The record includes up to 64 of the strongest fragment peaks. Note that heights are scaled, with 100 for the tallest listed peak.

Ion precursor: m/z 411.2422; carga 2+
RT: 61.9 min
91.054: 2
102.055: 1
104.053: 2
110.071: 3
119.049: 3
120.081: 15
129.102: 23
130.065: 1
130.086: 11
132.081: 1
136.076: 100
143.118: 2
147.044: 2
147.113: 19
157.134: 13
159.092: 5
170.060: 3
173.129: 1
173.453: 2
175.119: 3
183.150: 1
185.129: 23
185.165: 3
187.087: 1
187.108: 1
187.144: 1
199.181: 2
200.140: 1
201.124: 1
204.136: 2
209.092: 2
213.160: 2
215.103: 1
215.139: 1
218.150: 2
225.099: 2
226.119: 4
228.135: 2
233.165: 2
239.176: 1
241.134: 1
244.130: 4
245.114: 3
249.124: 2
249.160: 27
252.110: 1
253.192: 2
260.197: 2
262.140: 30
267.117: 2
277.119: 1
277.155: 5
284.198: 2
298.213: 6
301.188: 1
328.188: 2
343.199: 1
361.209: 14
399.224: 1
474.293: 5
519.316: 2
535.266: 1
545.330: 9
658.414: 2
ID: YLALVDK, probability 99%
Theoretical neutral mass: 820.4695 Da
Bonds covered: 6 of 6
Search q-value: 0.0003
Protein: tRNA-2-methylthio-N(6)-dimethylallyladenosine synthase (miaB, Q8RG43)
Protein's organism: Fusobacterium nucleatum
Stretches of unproven order: none
Assigned peaks:
91.054: 2 n/a
102.055: 1 n/a
104.053: 2 n/a
110.071: 3 n/a
119.049: 3 n/a
120.081: 15 n/a
129.102: 23 y1-H2O
130.065: 1 n/a
130.086: 11 y1-NH3
132.081: 1 n/a
136.076: 100 imm(Y)
143.118: 2 n/a
147.044: 2 n/a
147.113: 19 y1
157.134: 13 int(LA-CO)
159.092: 5 n/a
170.060: 3 n/a
173.129: 1 n/a
173.453: 2 n/a
175.119: 3 n/a
183.150: 1 n/a
185.129: 23 int(LA)
185.165: 3 int(LV-CO)
187.087: 1 n/a
187.108: 1 int(VD-CO)
187.144: 1 n/a
199.181: 2 n/a
200.140: 1 n/a
201.124: 1 n/a
204.136: 2 n/a
209.092: 2 n/a
213.160: 2 int(LV)
215.103: 1 int(VD)
215.139: 1 n/a
218.150: 2 n/a
225.099: 2 n/a
226.119: 4 n/a
228.135: 2 n/a
233.165: 2 n/a
239.176: 1 n/a
241.134: 1 n/a
244.130: 4 y2-H2O
245.114: 3 y2-NH3
249.124: 2 n/a
249.160: 27 a2
252.110: 1 n/a
253.192: 2 n/a
260.197: 2 n/a
262.140: 30 y2
267.117: 2 n/a
277.119: 1 n/a
277.155: 5 b2
284.198: 2 int(ALV)
298.213: 6 int(LAL)
301.188: 1 n/a
328.188: 2 int(LVD)
343.199: 1 y3-H2O
361.209: 14 y3
399.224: 1 int(ALVD)
474.293: 5 y4
519.316: 2 n/a
535.266: 1 n/a
545.330: 9 y5
658.414: 2 y6

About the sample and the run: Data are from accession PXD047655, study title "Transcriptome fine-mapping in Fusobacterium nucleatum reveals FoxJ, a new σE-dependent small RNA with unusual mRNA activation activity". Sample source (organism): Fusobacterium nucleatum subsp. nucleatum ATCC 23726. Sample conditions: strain: ATCC 23726; material: cells; genome: NZ_CP028109.1. The digesting enzyme was trypsin. Fragmentation by HCD; spectra measured on Orbitrap Fusion.